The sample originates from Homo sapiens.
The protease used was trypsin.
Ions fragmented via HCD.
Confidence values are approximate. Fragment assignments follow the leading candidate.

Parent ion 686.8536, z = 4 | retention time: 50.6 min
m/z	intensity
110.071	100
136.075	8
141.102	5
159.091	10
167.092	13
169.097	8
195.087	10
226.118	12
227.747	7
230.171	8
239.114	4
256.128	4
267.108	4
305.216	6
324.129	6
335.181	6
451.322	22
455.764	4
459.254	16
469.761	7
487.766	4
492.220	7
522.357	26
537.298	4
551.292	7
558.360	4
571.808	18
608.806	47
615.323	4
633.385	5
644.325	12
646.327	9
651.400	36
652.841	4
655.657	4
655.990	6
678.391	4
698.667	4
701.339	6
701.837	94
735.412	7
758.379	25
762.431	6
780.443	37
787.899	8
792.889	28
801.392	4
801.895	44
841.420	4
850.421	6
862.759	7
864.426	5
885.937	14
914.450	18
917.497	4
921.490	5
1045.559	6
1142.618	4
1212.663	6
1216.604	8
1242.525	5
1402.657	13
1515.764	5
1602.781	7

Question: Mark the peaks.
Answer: 110.071 (imm H) | 701.837 (b9++) | 608.806 (b7++) | 801.895 (b11++) | 780.443 (y4+) | 651.400 (y3+) | 792.889 (b11-H2O++) | 522.357 (y2+) | 758.379 (b10++) | 451.322 (y1+) | 914.450 (b14++) | 571.808 (y8++) | 459.254 (y5++) | 885.937 (b13++) | 1402.657 (b9+) | 167.092 (int GH-CO) | 226.118 (int PAG) | 644.325 (b8++) | 195.087 (int GH) | 159.091 (imm W) | 169.097 (int PA) | 1216.604 (b7+) | 136.075 (imm Y) | 551.292 (b6++) | 1602.781 (b11+) | 469.761 (b5++) | 492.220 (int PAGHE) | 735.412 (b4-NH3+) | 305.216 (whole tag) | 762.431 (y4-H2O+) | 850.421 (b12++) | 324.129 (int GHE) | 1045.559 (y7+) | 655.990 (b15+++ iso1) | 633.385 (y3-H2O+) | 921.490 (b5-NH3+) | 141.102 (int PA-CO) | 1515.764 (b10+) | 267.108 (int HE) | 487.766 (y6++) | 917.497 (y5+) | 678.391 (b3-NH3+) | 256.128 (int SPA) | 615.323 (y9++) | 239.114 (int HE-CO) | 1142.618 (y8+) | 841.420 (b12-H2O++) | 698.667 (b16+++) | 655.657 (b15+++)

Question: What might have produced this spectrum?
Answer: (+304.21)-RFSGWYDADLSPAGHEEAK(+304.21) (99%)

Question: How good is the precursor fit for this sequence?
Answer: The calculated m/z comes out at 686.8536, for an error of +0.1 ppm.

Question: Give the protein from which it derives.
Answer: Phosphoglycerate mutase 1 (PGAM1, P18669), residues 21 to 39.